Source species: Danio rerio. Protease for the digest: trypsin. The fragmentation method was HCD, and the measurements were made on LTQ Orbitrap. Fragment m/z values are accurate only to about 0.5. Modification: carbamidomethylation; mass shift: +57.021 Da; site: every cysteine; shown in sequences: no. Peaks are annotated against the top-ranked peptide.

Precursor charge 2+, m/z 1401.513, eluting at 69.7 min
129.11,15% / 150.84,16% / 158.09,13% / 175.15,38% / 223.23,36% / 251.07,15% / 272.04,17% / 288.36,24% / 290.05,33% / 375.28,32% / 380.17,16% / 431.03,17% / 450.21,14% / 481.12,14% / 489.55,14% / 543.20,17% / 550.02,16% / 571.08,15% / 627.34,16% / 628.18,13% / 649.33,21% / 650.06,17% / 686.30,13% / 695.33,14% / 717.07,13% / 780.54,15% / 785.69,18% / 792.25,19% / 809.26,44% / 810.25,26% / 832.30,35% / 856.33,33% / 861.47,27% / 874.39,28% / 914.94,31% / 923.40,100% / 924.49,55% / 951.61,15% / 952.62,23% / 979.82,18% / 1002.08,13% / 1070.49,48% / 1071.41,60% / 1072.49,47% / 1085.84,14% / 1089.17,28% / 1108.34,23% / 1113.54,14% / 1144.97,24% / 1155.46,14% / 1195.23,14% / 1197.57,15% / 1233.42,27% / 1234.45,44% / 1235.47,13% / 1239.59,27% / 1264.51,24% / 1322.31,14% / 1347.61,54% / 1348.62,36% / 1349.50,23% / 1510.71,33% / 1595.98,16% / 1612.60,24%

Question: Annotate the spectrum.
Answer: {"y1-NH3": 158.09, "y1": 175.15, "a2": 223.23, "b2": 251.07, "y2": 288.36, "y3": 375.28, "b3": 380.17, "b5": 627.34, "y5": 649.33, "a6": 686.30, "y6": 809.26, "y6 iso1": 810.25, "y7": 923.40, "y7 iso1": 924.49, "y8": 1070.49, "y9": 1233.42, "y10": 1347.61, "y10 iso1": 1348.62, "y11": 1510.71}

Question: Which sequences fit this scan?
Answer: SYECSSDCSDTYNYFNCCNSIR [0.99]

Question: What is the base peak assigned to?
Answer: Identity of m/z 923.40: y7 - the last 7 residues (NCCNSIR), charge 1+.

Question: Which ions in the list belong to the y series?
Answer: y1, y2, y3, y5, y6, y7, y8, y9, y10 and y11.